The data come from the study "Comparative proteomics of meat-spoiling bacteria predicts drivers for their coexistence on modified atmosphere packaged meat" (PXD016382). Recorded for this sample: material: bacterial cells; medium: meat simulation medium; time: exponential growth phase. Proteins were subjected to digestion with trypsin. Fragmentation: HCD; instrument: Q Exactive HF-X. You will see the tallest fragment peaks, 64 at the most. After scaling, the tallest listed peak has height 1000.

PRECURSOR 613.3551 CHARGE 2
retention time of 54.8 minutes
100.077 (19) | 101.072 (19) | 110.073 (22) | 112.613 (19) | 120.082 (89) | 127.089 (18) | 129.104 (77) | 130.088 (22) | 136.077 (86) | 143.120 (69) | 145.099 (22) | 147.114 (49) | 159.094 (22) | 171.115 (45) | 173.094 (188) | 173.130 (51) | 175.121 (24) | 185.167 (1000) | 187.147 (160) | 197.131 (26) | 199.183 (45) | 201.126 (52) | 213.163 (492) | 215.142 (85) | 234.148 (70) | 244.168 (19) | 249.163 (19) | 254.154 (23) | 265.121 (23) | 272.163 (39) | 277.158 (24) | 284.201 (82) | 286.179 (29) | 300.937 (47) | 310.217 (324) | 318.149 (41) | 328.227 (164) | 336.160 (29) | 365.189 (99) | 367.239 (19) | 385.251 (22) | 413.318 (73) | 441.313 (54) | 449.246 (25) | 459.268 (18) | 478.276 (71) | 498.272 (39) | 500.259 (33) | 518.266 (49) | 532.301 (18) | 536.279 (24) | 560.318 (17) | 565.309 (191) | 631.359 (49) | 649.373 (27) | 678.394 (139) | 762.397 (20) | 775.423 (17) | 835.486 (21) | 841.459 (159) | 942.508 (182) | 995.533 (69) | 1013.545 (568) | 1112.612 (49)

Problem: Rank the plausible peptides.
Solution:
1. LVATYLSLMSK, probability 99%

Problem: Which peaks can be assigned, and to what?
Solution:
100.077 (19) [n/a] | 101.072 (19) [n/a] | 110.073 (22) [n/a] | 112.613 (19) [n/a] | 120.082 (89) [n/a] | 127.089 (18) [n/a] | 129.104 (77) [y1-H2O] | 130.088 (22) [y1-NH3] | 136.077 (86) [immonium Y] | 143.120 (69) [int. VA-CO] | 145.099 (22) [int. AT-CO] | 147.114 (49) [y1] | 159.094 (22) [n/a] | 171.115 (45) [int. VA] | 173.094 (188) [int. AT] | 173.130 (51) [int. LS-CO] | 175.121 (24) [n/a] | 185.167 (1000) [a2] | 187.147 (160) [n/a] | 197.131 (26) [n/a] | 199.183 (45) [n/a] | 201.126 (52) [int. LS] | 213.163 (492) [b2] | 215.142 (85) [n/a] | 234.148 (70) [y2] | 244.168 (19) [n/a] | 249.163 (19) [int. YL-CO] | 254.154 (23) [int. VAT-H2O] | 265.121 (23) [int. TY] | 272.163 (39) [int. VAT] | 277.158 (24) [int. YL] | 284.201 (82) [b3] | 286.179 (29) [n/a] | 300.937 (47) [n/a] | 310.217 (324) [n/a] | 318.149 (41) [int. ATY-H2O] | 328.227 (164) [n/a] | 336.160 (29) [int. ATY] | 365.189 (99) [y3] | 367.239 (19) [b4-H2O] | 385.251 (22) [b4] | 413.318 (73) [n/a] | 441.313 (54) [n/a] | 449.246 (25) [int. ATYL] | 459.268 (18) [n/a] | 478.276 (71) [y4] | 498.272 (39) [y9-H2O^2] | 500.259 (33) [n/a] | 518.266 (49) [n/a] | 532.301 (18) [n/a] | 536.279 (24) [n/a] | 560.318 (17) [n/a] | 565.309 (191) [y5] | 631.359 (49) [n/a] | 649.373 (27) [n/a] | 678.394 (139) [y6] | 762.397 (20) [n/a] | 775.423 (17) [n/a] | 835.486 (21) [n/a] | 841.459 (159) [y7] | 942.508 (182) [y8] | 995.533 (69) [y9-H2O] | 1013.545 (568) [y9] | 1112.612 (49) [y10]